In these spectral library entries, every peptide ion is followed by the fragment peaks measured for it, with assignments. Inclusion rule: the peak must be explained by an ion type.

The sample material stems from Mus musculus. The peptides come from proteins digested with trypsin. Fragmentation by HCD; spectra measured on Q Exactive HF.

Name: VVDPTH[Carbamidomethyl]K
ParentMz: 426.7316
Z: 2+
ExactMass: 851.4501
peak_list:
  - [147.1129, 5.0, "y1"]
  - [171.1493, 100.0, "a2"]
  - [187.1083, 3.6, "internal VD-CO"]
  - [199.1442, 26.4, "b2"]
  - [215.1027, 6.1, "internal VD"]
  - [261.1457, 1.7, "y4-H2O(2+)"]
  - [270.1504, 13.7, "y4(2+)"]
  - [296.1344, 4.5, "internal TH[Carbamidomethyl]"]
  - [314.1744, 6.1, "b3"]
  - [323.1825, 7.3, "y2-H2O"]
  - [327.6634, 5.6, "y5(2+)"]
  - [341.1934, 27.4, "y2"]
  - [375.1782, 3.0, "internal PTH[Carbamidomethyl]-H2O"]
  - [377.1981, 5.0, "y6(2+)"]
  - [393.1880, 3.6, "internal PTH[Carbamidomethyl]"]
  - [424.2313, 2.7, "y3-H2O"]
  - [442.2412, 10.8, "y3"]
  - [508.2144, 6.0, "internal DPTH[Carbamidomethyl]"]
  - [521.2839, 9.8, "y4-H2O"]
  - [539.2940, 78.5, "y4"]
  - [636.3101, 8.0, "y5-H2O"]
  - [654.3216, 58.9, "y5"]
  - [735.3803, 1.8, "y6-H2O"]
  - [753.3917, 21.1, "y6"]
Assignment confidence: highly likely

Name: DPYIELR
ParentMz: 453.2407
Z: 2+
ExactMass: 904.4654
peak_list:
  - [158.0922, 5.4, "y1-NH3"]
  - [175.1188, 23.1, "y1"]
  - [185.0920, 58.7, "a2"]
  - [195.0759, 6.9, "b2-H2O"]
  - [213.0869, 29.4, "b2"]
  - [233.1284, 16.5, "internal PY-CO"]
  - [261.1235, 8.8, "internal PY"]
  - [271.1767, 7.7, "y2-NH3"]
  - [288.2029, 44.3, "y2"]
  - [376.1493, 11.7, "b3"]
  - [395.7258, 23.7, "y6(2+)"]
  - [399.2359, 5.0, "y3-H2O"]
  - [417.2457, 50.0, "y3"]
  - [530.3294, 83.2, "y4"]
  - [676.3712, 4.0, "y5-NH3"]
  - [693.3923, 100.0, "y5"]
  - [790.4456, 7.0, "y6"]
Assignment confidence: almost certain

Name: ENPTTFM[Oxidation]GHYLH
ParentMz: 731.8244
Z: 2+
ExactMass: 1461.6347
peak_list:
  - [156.0767, 100.0, "y1"]
  - [216.0979, 18.3, "a2"]
  - [226.0823, 65.2, "b2-H2O"]
  - [244.0930, 77.1, "b2"]
  - [269.1610, 16.7, "y2"]
  - [432.2254, 13.8, "y3"]
  - [578.2863, 16.6, "y10-CH4SO(2+)"]
  - [610.2807, 52.2, "y10(2+)"]
  - [626.3046, 25.6, "y5"]
  - [709.3416, 16.3, "y6-CH4SO"]
  - [773.3413, 22.9, "y6"]
  - [856.4092, 12.2, "y7-CH4SO"]
  - [920.4073, 28.3, "y7"]
  - [957.4615, 17.7, "y8-CH4SO"]
  - [1021.4568, 31.4, "y8"]
  - [1122.5026, 22.3, "y9"]
  - [1155.5605, 17.6, "y10-CH4SO"]
Assignment confidence: almost certain